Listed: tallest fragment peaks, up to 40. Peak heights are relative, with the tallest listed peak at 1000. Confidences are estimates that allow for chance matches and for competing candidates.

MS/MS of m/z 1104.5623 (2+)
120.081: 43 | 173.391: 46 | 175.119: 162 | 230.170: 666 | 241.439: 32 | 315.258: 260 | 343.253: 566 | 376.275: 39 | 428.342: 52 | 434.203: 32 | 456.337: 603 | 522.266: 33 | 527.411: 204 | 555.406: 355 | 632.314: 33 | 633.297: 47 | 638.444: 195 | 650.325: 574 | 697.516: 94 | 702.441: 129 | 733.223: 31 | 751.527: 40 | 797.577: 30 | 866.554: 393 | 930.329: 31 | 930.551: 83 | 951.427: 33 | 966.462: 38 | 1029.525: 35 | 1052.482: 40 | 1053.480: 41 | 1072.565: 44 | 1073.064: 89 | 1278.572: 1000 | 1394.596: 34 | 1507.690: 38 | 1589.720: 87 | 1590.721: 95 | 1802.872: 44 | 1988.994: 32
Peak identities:
- 175.119: y1 +R
- 522.266: y4 +AFE
- 650.325: y5 +Q
- 951.427: y7 +WD
- 1052.482: y8 +T
- 1278.572: y10 +PE
- 343.253: b1 +[+229.1629]-L
- 456.337: b2 +L
- 555.406: b3 +V
- 702.441: b4 +M[+15.9949]
- 930.551: b6 +ID
- 434.203: y3-NH3
- 632.314: y5-H2O
- 633.297: y5-NH3
- 1589.720: y13-CH4SO
- 638.444: b4-CH4SO
- 751.527: b5-CH4SO
- 866.554: b6-CH4SO
- 315.258: a1
- 428.342: a2
- 527.411: a3
- 1072.565: parent-CH4SO 2+
- 120.081: Imm-F
- 230.170: intact tag
- 1053.480: y8 13C
- 1073.064: parent-CH4SO 2+ 13C
- 1590.721: y13-CH4SO 13C
Possible identities:
- [+229.1629]-LLVM[+15.9949]IDPETWDQAFER	0.99
Modifications: a TMT 6/10/11-plex tag on the N-terminus and oxidation on M4
Formula: C97[13C]4H155N22[15N]O30S
Intensity explained: 92%
Backbone bonds with an ion: 10 of 15
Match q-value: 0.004
From protein: Ryanodine receptor (RyR, Q24498)
Residues: 1963-1978
Taxon: Drosophila melanogaster
Precursor neutral mass: 2207.110 Da
Order taken from the database: I5-D6, P7-E8, W10-D11, A13-E15

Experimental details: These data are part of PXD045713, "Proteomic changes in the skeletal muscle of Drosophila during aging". The sample derives from Drosophila melanogaster. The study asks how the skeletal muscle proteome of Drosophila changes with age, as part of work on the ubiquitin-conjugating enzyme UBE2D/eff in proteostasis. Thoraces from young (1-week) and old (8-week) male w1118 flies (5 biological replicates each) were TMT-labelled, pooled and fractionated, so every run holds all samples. Recorded for this sample: run type: fraction series; strain: w1118; material: thorax (skeletal muscle), male; mixed conditions: age 1 week and 8 weeks; fraction: 8. Protease used: trypsin. Spectra were recorded on Orbitrap Fusion using HCD fragmentation.